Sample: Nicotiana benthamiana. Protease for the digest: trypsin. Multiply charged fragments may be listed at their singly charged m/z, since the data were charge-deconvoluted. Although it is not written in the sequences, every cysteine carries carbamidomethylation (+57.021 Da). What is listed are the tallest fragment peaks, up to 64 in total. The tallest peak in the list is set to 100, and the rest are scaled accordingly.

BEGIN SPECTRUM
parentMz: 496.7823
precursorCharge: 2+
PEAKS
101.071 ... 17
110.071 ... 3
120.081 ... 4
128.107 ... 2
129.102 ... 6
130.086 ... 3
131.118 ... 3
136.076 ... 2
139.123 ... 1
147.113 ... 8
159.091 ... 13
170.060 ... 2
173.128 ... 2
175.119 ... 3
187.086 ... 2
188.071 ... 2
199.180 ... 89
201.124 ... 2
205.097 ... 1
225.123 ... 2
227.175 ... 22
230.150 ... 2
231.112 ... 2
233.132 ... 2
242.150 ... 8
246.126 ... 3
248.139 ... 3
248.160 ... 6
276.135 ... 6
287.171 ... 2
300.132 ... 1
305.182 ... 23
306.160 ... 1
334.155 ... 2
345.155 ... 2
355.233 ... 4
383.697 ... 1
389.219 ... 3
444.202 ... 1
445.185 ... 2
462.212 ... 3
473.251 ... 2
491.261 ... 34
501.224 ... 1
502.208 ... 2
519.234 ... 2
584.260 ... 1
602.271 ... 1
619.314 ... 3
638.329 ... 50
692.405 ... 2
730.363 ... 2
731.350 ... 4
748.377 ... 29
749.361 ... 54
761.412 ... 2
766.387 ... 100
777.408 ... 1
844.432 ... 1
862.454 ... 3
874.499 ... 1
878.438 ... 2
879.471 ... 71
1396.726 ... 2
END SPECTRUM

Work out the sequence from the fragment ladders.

With a charge of 2+, the precursor at m/z 496.7823 amounts to 991.550 Da as a neutral molecule.

The y-ion series, read from the C-terminus, with a start of 19.018 (water plus a proton):
y1 147.113: +128.095 = K
y2 248.160: +101.047 = T
y3 305.182: +57.022 = G
y4 491.261: +186.079 = W
y5 638.329: +147.068 = F
y6 766.387: +128.058 = Q
y7 879.471: +113.084 = L/I
MH+ minus the last y ion: 113.09 = L/I

Start at 1.007 (a proton) and follow the b series from the N-terminus:
b2 227.175: +226.168 = perhaps L/I + L/I
b3 355.233: +128.058 = Q

The peptide matched here is ILQFWGTK; its mass is calculated as 991.549 Da. The ladders do not distinguish L from I.

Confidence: 0.99
Identified fragments: 101.071 is imm(Q) | 120.081 is imm(F) | 129.102 is y1-H2O | 130.086 is y1-NH3 | 147.113 is y1 | 159.091 is imm(W) | 199.180 is a2 | 227.175 is b2 | 230.150 is y2-H2O | 242.150 is internal-LQ | 248.139 is internal-QF-CO | 248.160 is y2 | 276.135 is internal-QF | 287.171 is y3-H2O | 305.182 is y3 | 306.160 is internal-FW-CO | 334.155 is internal-FW | 345.155 is internal-WGT | 355.233 is b3 | 383.697 is y6++ | 389.219 is internal-LQF | 462.212 is internal-QFW | 473.251 is y4-H2O | 491.261 is y4 | 519.234 is internal-QFWG | 638.329 is y5 | 748.377 is y6-H2O | 749.361 is y6-NH3 | 766.387 is y6 | 879.471 is y7